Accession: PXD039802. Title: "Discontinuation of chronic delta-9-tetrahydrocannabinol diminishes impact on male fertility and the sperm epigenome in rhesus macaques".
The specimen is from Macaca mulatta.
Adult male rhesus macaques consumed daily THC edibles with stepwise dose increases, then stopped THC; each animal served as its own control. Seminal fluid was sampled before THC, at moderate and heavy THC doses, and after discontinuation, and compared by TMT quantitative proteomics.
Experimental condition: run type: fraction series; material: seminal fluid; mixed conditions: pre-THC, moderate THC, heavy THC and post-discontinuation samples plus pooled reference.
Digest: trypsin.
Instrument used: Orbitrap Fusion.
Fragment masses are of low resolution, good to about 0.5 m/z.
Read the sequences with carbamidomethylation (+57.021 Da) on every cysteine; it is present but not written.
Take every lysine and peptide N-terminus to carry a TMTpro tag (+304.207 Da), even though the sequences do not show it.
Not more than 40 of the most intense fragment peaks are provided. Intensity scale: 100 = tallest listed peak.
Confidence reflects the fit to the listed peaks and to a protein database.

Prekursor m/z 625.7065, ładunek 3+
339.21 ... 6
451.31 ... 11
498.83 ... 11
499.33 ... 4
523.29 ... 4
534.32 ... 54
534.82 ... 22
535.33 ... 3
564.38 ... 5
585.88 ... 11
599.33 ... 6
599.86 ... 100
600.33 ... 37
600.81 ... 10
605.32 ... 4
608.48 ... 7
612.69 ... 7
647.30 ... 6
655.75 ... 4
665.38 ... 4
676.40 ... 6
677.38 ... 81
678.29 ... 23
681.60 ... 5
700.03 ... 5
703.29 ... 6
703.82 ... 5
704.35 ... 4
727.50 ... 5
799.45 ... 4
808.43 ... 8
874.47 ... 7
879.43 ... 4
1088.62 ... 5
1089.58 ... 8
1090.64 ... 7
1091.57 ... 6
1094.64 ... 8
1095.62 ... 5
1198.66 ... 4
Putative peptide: LHSLGLAAMPEK
Chance of being right: 0.90
Modifications: only the fixed ones
Formula: C72[13C]14H145N17[15N]4O22S
Calculated monoisotopic mass: 1874.0945 Da
Mass error: +1.7 ppm
Explained intensity: 59%
Cleavages seen: 4 of 11
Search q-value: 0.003
Neutral mass: 1874.098 Da
Peak identities: 339.21 y3 2+ | 451.31 y1 | 498.83 b7 2+ | 534.32 b8 2+ | 599.86 b9 2+ | 677.38 y3 | 678.29 y3 isotope | 727.50 a4 | 808.43 y4 | 879.43 y5 | 1198.66 b9